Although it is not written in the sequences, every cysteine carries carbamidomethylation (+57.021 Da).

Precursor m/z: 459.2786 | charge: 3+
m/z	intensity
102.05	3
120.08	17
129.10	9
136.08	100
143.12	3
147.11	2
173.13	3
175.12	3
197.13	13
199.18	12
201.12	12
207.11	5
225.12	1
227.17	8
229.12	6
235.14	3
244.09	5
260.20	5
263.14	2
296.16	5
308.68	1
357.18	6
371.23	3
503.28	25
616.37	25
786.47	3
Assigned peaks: 129.10 -> y1-H2O | 136.08 -> imm(Y) | 147.11 -> y1 | 199.18 -> a2 | 201.12 -> int. ID-CO | 227.17 -> b2 | 229.12 -> int. ID | 235.14 -> int. VY-CO | 244.09 -> int. DQ | 260.20 -> y2 | 263.14 -> int. VY | 308.68 -> y5++ | 357.18 -> int. IDQ | 371.23 -> y3-NH3 | 503.28 -> y4 | 616.37 -> y5 | 786.47 -> y7
Top candidate: IIVYTGLIDQLK
Confidence in the match: 99%
Mods: none
Elemental formula: C65H110N14O18
Share of listed intensity explained: 81%
Bond coverage: 6 of 11
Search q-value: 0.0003
Organism: Pseudomonas putida
Neutral mass: 1374.814 Da
Order not fixed by the main ion series: V3-T5, G6-L7, D9-Q10

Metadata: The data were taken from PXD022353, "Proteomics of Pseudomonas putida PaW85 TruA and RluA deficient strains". Taxonomy: Pseudomonas putida KT2440. Digestion was done with trypsin. Acquired on LTQ Orbitrap XL.